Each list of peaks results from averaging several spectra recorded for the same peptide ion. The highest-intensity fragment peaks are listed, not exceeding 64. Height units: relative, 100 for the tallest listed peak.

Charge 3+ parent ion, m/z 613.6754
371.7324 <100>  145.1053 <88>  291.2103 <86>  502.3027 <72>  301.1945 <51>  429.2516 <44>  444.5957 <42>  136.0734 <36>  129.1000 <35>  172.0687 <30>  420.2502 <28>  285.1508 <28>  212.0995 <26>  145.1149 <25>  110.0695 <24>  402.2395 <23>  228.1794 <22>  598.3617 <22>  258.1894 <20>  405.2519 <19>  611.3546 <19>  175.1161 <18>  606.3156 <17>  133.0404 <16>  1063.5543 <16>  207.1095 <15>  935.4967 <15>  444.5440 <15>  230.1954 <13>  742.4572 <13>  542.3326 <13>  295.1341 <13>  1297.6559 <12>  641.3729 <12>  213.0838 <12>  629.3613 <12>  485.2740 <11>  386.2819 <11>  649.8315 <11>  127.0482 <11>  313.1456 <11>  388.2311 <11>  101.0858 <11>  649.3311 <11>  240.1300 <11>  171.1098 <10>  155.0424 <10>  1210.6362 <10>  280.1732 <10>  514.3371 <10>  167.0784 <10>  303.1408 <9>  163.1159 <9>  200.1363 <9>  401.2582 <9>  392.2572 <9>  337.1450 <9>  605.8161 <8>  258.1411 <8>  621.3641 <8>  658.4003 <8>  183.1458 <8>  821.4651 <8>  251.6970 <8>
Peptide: [iTRAQ4plex]-IGNLSFQNYRPNK[iTRAQ4plex]
Posterior probability: 0.99
Close rivals: none close
Modifications: an iTRAQ 4-plex tag on the N-terminus and an iTRAQ 4-plex tag on K13
Chemical formula: C77[13C]6H131N23[15N]2O22
Monoisotopic mass: 1838.0043 Da
Backbone bonds with an ion: 11 of 12
Residues whose order the peaks leave open: G2-N3
Peak labels: 291.2103: y1+ +K[iTRAQ4plex]; 405.2519: y2+ +N; 502.3027: y3+ +P; 658.4003: y4+ +R; 821.4651: y5+ +Y; 935.4967: y6+ +N; 1063.5543: y7+ +Q; 1210.6362: y8+ +F; 605.8161: y8++; 1297.6559: y9+ +S; 649.3311: y9++; 258.1894: b1+ +[iTRAQ4plex]-I; 429.2516: b3+ +GN; 542.3326: b4+ +L; 629.3613: b5+ +S; 485.2740: y3-NH3+; 641.3729: y4-NH3+; 611.3546: b5-H2O+; 230.1954: a1+; 401.2582: a3+; 514.3371: a4+; 285.1508: internal-GNL; 136.0734: imm(Y); 145.1053: tag ion; 649.8315: y9++ M+1

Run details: Organism(s): Arabidopsis thaliana. Fragmentation was done with HCD.